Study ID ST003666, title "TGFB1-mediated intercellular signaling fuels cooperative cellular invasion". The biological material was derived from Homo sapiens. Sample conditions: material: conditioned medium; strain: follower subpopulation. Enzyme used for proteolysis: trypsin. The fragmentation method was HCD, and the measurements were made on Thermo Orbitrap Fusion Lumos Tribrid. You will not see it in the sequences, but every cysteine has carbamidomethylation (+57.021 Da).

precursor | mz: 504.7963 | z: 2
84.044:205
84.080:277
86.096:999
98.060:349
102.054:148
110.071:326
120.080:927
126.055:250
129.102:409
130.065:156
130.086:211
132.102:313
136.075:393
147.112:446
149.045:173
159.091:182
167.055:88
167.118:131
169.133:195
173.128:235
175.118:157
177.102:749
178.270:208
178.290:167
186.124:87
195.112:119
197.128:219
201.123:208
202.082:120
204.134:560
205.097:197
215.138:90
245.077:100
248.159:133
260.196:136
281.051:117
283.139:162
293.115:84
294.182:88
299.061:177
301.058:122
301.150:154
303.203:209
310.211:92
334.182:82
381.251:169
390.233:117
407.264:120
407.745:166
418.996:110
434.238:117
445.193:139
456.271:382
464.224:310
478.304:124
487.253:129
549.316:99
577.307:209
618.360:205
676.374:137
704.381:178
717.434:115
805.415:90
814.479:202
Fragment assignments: 84.080 = imm(K-NH3), 86.096 = imm(L/I), 129.102 = y1-H2O, 130.086 = y1-NH3, 147.112 = y1, 159.091 = imm(W), 167.118 = a2, 177.102 = b2-H2O, 195.112 = b2, 248.159 = y2, 294.182 = internal PPV, 310.211 = internal PVI, 381.251 = internal PVIA, 407.264 = internal PPVI, 407.745 = y7^2, 434.238 = y3, 456.271 = y8^2, 478.304 = internal PPVIA, 618.360 = y5, 717.434 = y6, 814.479 = y7
Leading candidate: PPPVIAWTK [very strong, 99%]
Mass error: -2.3 ppm
Intensity explained: 39%
Bond coverage: 7 of 8
Species: Homo sapiens
Residues whose order the peaks leave open: I5-A6